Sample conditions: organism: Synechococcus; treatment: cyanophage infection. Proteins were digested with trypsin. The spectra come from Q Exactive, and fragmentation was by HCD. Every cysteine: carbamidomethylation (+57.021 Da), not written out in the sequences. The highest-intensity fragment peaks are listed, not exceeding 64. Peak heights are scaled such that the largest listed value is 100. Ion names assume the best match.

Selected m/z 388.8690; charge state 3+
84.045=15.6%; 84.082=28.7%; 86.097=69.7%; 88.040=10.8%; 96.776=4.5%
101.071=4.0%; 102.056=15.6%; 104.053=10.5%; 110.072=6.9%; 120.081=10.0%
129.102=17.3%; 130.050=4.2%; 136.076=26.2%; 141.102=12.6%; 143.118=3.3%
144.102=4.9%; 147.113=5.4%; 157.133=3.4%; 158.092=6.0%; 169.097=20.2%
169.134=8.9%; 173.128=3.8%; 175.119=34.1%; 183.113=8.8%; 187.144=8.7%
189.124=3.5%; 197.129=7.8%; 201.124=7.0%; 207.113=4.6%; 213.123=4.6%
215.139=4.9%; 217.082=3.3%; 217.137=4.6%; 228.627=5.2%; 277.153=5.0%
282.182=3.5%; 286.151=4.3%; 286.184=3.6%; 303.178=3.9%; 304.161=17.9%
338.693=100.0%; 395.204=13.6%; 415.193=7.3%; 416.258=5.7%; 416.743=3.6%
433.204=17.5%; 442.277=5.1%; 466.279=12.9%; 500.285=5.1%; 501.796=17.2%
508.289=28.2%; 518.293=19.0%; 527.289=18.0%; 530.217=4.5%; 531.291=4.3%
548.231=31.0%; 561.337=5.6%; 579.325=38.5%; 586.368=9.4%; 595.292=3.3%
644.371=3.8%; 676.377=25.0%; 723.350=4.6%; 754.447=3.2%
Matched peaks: 175.119 is y1 +R | 304.161 is y2 +E | 433.204 is y3 +E | 548.231 is y4 +D | 518.293 is b4 | 158.092 is y1-17 | 286.151 is y2-18 | 415.193 is y3-18 | 530.217 is y4-18 | 500.285 is b4-18 | 84.045 is imm E-18 | 84.082 is imm K-17 | 86.097 is imm L/I | 88.040 is imm D | 102.056 is imm E | 120.081 is imm F
Call: KFLEVDEER (near certain)
Modified residues: none
Elemental formula: C51H81N13O18
Calculated monoisotopic mass: 1163.5823 Da
Matched intensity: 36%
Observed mass: 1163.585 Da
Specificity: one end was not made by the enzyme